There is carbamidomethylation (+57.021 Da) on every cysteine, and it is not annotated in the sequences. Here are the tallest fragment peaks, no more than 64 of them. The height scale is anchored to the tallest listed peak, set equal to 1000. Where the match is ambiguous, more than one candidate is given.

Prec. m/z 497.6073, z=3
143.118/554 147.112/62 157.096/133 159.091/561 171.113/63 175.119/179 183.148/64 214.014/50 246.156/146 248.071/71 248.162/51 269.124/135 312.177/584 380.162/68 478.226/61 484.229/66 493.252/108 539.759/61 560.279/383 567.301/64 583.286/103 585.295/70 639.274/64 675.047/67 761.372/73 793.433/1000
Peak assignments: a2 = 143.118; internal VG = 157.096; b2 = 171.113; y1 = 175.119; y2 = 312.177; y4 = 484.229; y5 = 583.286; b6 = 585.295; y7 = 793.433
Peptide call: AVQANTIPLVGDHR - 0.99
Mods: none | Elemental formula: C64H107N21O20 | Precursor error: -0.0 ppm | Backbone bonds with an ion: 7 of 13 | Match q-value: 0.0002 | Neutral mass: 1489.800 Da | Order not fixed by the main ion series: A1-V2, Q3-T6, P8-L9, G11-D12

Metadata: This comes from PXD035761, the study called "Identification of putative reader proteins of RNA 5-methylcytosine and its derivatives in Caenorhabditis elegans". Derived from Caenorhabditis elegans. Experimental condition: material: whole worm lysate, RNA bait pulldown; time: gravid adult; medium: NGM plates with E. coli HB101. The enzyme used for digestion was trypsin. Spectrometer: Q Exactive. Fragments with a clear isotope pattern were recalculated as singly charged ions.